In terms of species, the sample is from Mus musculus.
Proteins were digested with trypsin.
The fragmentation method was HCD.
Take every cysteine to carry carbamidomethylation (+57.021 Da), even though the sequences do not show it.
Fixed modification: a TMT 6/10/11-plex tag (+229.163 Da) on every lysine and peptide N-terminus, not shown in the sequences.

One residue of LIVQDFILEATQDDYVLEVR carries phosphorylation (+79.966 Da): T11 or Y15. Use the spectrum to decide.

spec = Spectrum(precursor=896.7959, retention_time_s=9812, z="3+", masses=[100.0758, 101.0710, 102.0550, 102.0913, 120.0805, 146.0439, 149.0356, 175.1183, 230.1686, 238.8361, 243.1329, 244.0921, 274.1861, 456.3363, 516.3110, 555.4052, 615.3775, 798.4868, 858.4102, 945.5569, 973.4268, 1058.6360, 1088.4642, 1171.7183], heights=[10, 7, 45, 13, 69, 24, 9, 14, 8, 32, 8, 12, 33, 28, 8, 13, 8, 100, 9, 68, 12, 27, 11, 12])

Y15 bears the modification, and the peptide is LIVQDFILEATQDDY[Phospho]VLEVR. The ion evidence from y6 at 858.4102, y7 at 973.4268 and y8 at 1088.4642 matches a modified Y15 and not a modification on T11.

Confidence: almost certain, 99%
Matched peaks:
175.1183,y1
274.1861,y2
516.3110,y4
615.3775,y5
858.4102,y6
973.4268,y7
1088.4642,y8
456.3363,b2
555.4052,b3
798.4868,b5
945.5569,b6
1058.6360,b7
1171.7183,b8
243.1329,int LE
244.0921,int QD
101.0710,Q immonium
102.0550,E immonium
120.0805,F immonium
230.1686,cleaved tag